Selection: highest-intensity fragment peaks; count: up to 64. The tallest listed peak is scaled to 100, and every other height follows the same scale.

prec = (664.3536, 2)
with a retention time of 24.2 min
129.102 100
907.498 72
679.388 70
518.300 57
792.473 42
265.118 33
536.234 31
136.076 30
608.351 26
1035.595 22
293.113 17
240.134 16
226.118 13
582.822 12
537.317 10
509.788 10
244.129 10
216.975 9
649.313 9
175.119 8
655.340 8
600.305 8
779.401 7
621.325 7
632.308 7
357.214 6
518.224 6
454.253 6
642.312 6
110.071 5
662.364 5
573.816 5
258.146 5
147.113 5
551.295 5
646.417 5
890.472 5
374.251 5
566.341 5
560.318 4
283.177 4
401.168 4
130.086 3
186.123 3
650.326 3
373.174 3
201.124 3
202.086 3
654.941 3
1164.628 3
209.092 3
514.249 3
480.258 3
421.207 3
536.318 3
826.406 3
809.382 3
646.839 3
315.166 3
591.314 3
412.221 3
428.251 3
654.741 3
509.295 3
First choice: YEKDIAAYRAK
Assignment confidence: secure, 99%
Mods: none
Chemical formula: C60H94N16O18
Precursor mass error: -0.4 ppm
Intensity explained: 82%
Cleavages seen: 9 of 10
Precursor neutral mass: 1326.693 Da
Order not shown by the fragments: R9-A10
Annotation: y1 +K 147.11, y3 +RA 374.25, y4 +Y 537.32, y5 +A 608.35, y6 +A 679.39, y7 +I 792.47, y8 +D 907.50, y8^2 454.25, y9 +K 1035.60, y9^2 518.30, y10 +E 1164.63, y10^2 582.82, b2 +YE 293.11, b3 +K 421.21, b4 +D 536.23, b5 +I 649.31, y1-18 129.10, y1-17 130.09, y2-17 201.12, y6-17 662.36, y8-17 890.47, y9-18^2 509.30, y9-17^2 509.79, y10-18^2 573.82, b4-18 518.22, a2 265.12, a5 621.33, EK-18 internal 240.13, KD internal 244.13, EK internal 258.15, KDI internal 357.21, EKD internal 373.17, KDIA internal 428.25, Y immonium 136.08

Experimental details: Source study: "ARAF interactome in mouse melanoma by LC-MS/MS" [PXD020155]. This sample is of Mus musculus origin. Sample conditions: strain: NRAS-mutated mouse melanoma cells; material: cultured melanoma cells; medium: HAM F-12 with 10% fetal bovine serum; extract: anti-ARAF immunoprecipitation, on-bead tryptic digest. The proteins were cleaved with trypsin. Fragment spectra were generated by HCD and measured on Q Exactive HF-X.